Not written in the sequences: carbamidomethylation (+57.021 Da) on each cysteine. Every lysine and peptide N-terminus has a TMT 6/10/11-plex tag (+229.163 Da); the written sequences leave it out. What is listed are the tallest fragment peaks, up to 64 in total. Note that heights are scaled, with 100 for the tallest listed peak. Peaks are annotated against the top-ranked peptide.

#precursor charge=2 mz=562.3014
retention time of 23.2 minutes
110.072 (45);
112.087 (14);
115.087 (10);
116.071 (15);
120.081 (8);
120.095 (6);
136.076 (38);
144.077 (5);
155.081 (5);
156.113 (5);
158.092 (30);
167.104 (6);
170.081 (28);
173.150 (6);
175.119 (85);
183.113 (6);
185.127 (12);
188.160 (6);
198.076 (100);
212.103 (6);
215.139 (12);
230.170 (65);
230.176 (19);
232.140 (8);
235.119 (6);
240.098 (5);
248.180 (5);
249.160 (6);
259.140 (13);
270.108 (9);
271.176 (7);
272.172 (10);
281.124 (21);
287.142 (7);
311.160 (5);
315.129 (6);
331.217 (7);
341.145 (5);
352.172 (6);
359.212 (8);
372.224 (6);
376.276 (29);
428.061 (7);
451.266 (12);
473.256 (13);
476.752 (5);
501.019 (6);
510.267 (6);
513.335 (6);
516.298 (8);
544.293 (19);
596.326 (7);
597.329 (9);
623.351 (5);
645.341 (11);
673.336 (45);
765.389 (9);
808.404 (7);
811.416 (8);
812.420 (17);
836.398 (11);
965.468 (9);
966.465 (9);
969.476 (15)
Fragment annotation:
ion	m/z
imm(R-NH3)	112.087
imm(Y)	136.076
y1-NH3	158.092
y1	175.119
tag ion	230.170
y2-NH3	271.176
int NAE	315.129
a1	331.217
b1	359.212
y3	451.266
b2	473.256
a3	516.298
b3	544.293
a4	645.341
b4	673.336
y6	765.389
a5	808.404
b5	836.398
Peptide candidates:
- ENAEYLR: confident
PTMs: only the fixed ones
Precursor error: +0.9 ppm
Explained intensity: 42%
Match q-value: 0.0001
Observed mass: 1122.588 Da

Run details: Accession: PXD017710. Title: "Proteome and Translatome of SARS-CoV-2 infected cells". The sample comes from Homo sapiens. Recorded for this sample: run type: fraction series; material: cells; fraction: 1. Peptides were generated by digestion with trypsin. Recorded with HCD fragmentation (instrument: Q Exactive HF).